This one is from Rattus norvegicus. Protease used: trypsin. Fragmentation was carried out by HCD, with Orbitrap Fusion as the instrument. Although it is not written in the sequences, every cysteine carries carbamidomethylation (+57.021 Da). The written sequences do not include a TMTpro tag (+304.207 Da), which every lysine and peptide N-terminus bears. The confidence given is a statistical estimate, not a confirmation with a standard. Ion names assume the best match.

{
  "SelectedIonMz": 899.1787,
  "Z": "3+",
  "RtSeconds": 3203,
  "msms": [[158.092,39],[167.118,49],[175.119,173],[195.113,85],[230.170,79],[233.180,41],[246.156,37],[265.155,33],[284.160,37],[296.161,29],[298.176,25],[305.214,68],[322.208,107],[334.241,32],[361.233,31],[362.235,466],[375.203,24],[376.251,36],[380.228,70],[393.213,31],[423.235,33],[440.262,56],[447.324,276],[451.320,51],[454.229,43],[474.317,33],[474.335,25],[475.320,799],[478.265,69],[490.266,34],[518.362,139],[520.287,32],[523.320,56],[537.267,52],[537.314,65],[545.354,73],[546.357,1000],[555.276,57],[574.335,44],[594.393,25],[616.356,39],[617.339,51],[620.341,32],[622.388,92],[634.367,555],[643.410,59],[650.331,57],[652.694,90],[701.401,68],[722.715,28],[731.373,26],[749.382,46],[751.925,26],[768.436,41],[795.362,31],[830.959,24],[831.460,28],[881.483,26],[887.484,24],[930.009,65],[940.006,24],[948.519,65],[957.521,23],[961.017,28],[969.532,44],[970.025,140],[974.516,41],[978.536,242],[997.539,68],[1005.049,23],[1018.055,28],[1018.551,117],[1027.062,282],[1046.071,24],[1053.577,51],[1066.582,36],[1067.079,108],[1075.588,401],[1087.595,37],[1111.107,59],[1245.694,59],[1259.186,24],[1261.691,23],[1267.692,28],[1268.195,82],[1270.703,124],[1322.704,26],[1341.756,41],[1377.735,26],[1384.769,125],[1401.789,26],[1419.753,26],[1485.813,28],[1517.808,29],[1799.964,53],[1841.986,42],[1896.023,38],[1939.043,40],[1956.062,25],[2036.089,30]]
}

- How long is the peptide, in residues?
  24 residues long.

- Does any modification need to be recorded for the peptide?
  No reportable modification.

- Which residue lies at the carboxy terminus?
  R (arginine).

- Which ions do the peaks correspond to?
  y1 175.119 | y2 246.156 | y4 440.262 | y5 537.314 | y6 634.367 | y13 1401.789 | y13++ 701.401 | y14++ 751.925 | y16++ 830.959 | y17++ 881.483 | y18++ 930.009 | y19 1956.062 | y19++ 978.536 | y20++ 1027.062 | y21++ 1075.588 | y22++ 1111.107 | b1 362.235 | b2 475.320 | b3 546.357 | b4 643.410 | y1-NH3 158.092 | y4-NH3 423.235 | y5-NH3 520.287 | y6-NH3 617.339 | y8-NH3 887.484 | y9-NH3 974.516 | y10-NH3 1087.595 | y13-NH3 1384.769 | y14-NH3 1485.813 | y18-NH3 1841.986 | y19-NH3 1939.043 | y19-H2O++ 969.532 | y19-NH3++ 970.025 | y20-NH3 2036.089 | y20-H2O++ 1018.055 | y20-NH3++ 1018.551 | y21-H2O++ 1066.582 | y21-NH3++ 1067.079 | a1 334.241 | a2 447.324 | a3 518.362 | PP-CO internal 167.118 | PP internal 195.113 | PPT internal 296.161 | PSL internal 298.176 | PPPT internal 393.213 | PPTSA internal 454.229 | PPPPT internal 490.266 | PPTSAT internal 555.276 | whole tag 305.214 | y16++ isotope 831.460

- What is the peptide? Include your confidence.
  * GLAPPPPTSATPSLLSNRPPPPAR, firm

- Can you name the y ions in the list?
  y1, y2, y4, y5, y6, y13, y14, y16, y17, y18, y19, y20, y21 and y22.

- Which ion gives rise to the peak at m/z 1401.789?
  The m/z 1401.789 peak is y13, meaning the last 13 residues (PSLLSNRPPPPAR), charge 1+.